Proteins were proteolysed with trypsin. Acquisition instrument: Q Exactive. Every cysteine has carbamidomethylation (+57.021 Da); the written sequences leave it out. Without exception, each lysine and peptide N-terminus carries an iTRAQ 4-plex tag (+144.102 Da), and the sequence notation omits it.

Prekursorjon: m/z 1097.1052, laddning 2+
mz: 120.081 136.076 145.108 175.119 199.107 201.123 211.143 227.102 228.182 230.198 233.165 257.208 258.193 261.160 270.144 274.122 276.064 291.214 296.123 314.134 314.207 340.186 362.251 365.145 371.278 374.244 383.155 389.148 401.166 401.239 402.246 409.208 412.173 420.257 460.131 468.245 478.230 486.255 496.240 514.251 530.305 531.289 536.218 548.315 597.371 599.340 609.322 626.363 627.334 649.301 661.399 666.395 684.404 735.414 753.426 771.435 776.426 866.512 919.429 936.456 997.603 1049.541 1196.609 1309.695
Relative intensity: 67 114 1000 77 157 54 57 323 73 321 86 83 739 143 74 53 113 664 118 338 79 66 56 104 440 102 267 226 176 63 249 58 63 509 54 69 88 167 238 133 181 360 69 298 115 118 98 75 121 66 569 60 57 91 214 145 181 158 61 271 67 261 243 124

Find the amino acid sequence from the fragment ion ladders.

Precursor m/z = 1097.1052, charge = 2+, neutral mass = 2192.196 Da.

Here is the y series, read from the C-terminus and starting from water plus a proton (19.018):
y1 291.214: +272.196 = K(+144.10)
y2 420.257: +129.043 = E
y3 548.315: +128.058 = Q
y4 661.399: +113.084 = L/I
y5 776.426: +115.027 = D
y6 936.456: +160.030 = C(+57.02)
y7 1049.541: +113.085 = L/I
y8 1196.609: +147.068 = F
y9 1309.695: +113.086 = L/I
Remaining mass between the last y ion and MH+: 883.51 = an unresolved gap

The b series goes from the N-terminus, and its starting value is a proton (1.007):
b1 258.193: +257.186 = L/I with the terminal +144.10
b2 371.278: +113.085 = L/I
b4 597.371: +226.093 = a gap that fits E + P (order open)
b5 684.404: +87.033 = S
b6 771.435: +87.031 = S
b8 997.603: +226.168 = possibly L/I + L/I

From b 771.435, y 1309.695 and the neutral mass: 113.08 = L/I

Together the steps give LL<226.093>SSLLFLCDLQEK, with each open stretch written as its mass. L = Leu or Ile.

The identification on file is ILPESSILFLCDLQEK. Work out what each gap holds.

PE accounts for the 226.093 gap (calc. 226.095).
Whole peptide: calculated 2192.201 Da, measured 2192.196.

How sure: 99%
Ions assigned: immonium F at 120.081, cleaved tag at 145.108, internal-PE-CO at 199.107, internal-SI at 201.123, internal-LP at 211.143, internal-PE at 227.102, a1 at 230.198, internal-LF-CO at 233.165, b1 at 258.193, internal-LF at 261.160, internal-LC at 274.122, internal-CD at 276.064, y1 at 291.214, internal-PES-H2O at 296.123, internal-PES at 314.134, internal-SIL at 314.207, internal-LPE at 340.186, b2 at 371.278, internal-ILF at 374.244, internal-LCD at 389.148, internal-PESS at 401.166, internal-SSIL at 401.239, y2-H2O at 402.246, y2 at 420.257, internal-PESSI at 514.251, y3-H2O at 530.305, y3-NH3 at 531.289, internal-FLCD at 536.218, y3 at 548.315, b4 at 597.371, internal-PESSIL at 627.334, y4 at 661.399, b5-H2O at 666.395, b5 at 684.404, b6-H2O at 753.426, b6 at 771.435, y5 at 776.426, b7-H2O at 866.512, y6-NH3 at 919.429, y6 at 936.456, b8 at 997.603, y7 at 1049.541, y8 at 1196.609, y9 at 1309.695